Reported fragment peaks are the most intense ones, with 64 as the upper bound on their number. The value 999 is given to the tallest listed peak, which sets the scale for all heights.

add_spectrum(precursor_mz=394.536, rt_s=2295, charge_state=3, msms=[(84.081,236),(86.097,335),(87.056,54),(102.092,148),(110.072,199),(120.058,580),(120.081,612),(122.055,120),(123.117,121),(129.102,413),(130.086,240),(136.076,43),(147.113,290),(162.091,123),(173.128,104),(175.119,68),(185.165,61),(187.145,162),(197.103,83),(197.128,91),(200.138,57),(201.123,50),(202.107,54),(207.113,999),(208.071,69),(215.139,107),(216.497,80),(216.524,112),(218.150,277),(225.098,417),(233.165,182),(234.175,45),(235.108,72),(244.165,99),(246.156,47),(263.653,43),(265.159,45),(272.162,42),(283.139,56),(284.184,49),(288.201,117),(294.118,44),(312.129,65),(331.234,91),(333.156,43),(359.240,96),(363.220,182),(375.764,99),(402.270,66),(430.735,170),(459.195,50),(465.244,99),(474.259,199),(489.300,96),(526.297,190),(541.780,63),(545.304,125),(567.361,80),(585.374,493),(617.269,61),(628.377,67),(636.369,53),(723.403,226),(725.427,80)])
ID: SFSHSFSALAK
How sure: near certain
Modified residues: none
Explained intensity: 54%
Cleavages seen: 9 of 10
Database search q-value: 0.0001
From protein: Nuclear cap-binding protein subunit 1 (Ncbp1, Q3UYV9)
Position in protein: 558-568
Stretches of unproven order: S1-F2
Peak identities: 147.113 y1, 218.150 y2, 331.234 y3, 402.270 y4, 489.300 y5, 636.369 y6, 723.403 y7, 430.735 y8^2+, 235.108 b2, 459.195 b4, 129.102 y1-18, 130.086 y1-17, 200.138 y2-18, 201.123 y2-17, 465.244 y9-18^2+, 207.113 a2, 197.103 SH-28 internal, 225.098 SH internal, 272.162 SAL internal, 294.118 SHS-18 internal, 312.129 SHS internal, 84.081 Imm-K-17, 86.097 Imm-L/I, 110.072 Imm-H, 120.081 Imm-F

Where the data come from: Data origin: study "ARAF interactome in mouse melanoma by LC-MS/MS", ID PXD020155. The origin of the sample is Mus musculus. Sample details: strain: NRAS-mutated mouse melanoma cells; material: cultured melanoma cells; medium: HAM F-12 with 10% fetal bovine serum; extract: anti-ARAF immunoprecipitation, on-bead tryptic digest. Proteins were subjected to digestion with trypsin. How were the spectra acquired? On Q Exactive HF-X, using HCD.